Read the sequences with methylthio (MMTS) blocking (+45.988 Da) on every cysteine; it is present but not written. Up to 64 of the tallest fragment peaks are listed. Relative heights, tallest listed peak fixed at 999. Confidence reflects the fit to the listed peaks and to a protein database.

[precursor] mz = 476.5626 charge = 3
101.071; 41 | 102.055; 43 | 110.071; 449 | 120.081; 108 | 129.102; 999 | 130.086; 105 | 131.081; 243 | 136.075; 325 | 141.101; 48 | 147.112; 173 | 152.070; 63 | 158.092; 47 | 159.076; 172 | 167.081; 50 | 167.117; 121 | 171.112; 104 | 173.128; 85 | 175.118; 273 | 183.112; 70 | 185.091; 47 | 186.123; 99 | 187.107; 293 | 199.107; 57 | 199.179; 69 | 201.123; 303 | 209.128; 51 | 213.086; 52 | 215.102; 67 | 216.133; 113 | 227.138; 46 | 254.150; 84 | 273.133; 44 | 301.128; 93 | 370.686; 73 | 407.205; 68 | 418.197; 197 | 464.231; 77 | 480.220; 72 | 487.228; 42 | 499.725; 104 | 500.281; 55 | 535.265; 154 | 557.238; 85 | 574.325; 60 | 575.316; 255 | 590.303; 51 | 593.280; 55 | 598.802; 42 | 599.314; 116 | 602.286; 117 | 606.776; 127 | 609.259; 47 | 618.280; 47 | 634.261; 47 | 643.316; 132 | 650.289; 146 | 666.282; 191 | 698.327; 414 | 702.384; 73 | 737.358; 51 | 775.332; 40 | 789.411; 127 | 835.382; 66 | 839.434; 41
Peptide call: SKVDYHYQTMR
Est. probability: 95%
Molecular formula: C62H94N18O19S; Monoisotopic mass: 1426.6663 Da; Precursor error: -0.3 ppm; Bond coverage: 8 of 10; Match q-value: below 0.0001; Protein: Poly(A) ribonuclease POP2 (POP2, P39008); Protein positions: 204-214; Precursor neutral mass: 1426.666 Da; Stretches of unproven order: S1-K2, T9-M10
Ion assignments: 110.07: immonium H | 698.33: y5 | 136.08: immonium Y | 175.12: y1 | 418.20: y6++ | 535.27: y4 | 606.78: y9++ | 216.13: b2 | 499.73: y7++ | 557.24: y8++ | 407.21: y3 | 835.38: y6 | 199.11: b2-NH3 | 618.28: b10-H2O++ | 158.09: y1-NH3 | 101.07: immonium Q

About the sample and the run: Sample: Saccharomyces cerevisiae. Proteolysis was carried out with trypsin. The instrument was Q Exactive.